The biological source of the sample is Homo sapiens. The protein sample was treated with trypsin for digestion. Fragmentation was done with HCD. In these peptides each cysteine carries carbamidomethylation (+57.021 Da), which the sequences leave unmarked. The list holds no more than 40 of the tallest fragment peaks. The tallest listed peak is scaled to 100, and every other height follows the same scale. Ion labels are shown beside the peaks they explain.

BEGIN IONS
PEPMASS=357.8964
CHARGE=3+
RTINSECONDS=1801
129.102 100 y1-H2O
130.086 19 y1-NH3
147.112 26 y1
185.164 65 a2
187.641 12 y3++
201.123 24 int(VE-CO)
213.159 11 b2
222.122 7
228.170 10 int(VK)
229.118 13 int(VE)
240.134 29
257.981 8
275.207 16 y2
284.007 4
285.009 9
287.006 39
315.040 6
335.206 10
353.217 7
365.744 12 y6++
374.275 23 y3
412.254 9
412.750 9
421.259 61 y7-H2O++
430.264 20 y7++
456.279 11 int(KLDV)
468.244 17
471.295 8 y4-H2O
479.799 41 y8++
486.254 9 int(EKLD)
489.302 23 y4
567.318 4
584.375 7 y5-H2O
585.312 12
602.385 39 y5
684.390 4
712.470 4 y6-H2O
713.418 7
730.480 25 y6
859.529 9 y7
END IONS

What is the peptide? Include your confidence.
LVEKLDVKK (confidence 0.99)

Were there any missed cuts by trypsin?
The number of missed sites is 2: after K4 and K8.

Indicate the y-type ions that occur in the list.
y1, y2, y3, y4, y5, y6, y7 and y8.

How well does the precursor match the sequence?
Theoretical m/z = 357.8973, thus error = -2.4 ppm.

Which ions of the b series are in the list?
b2.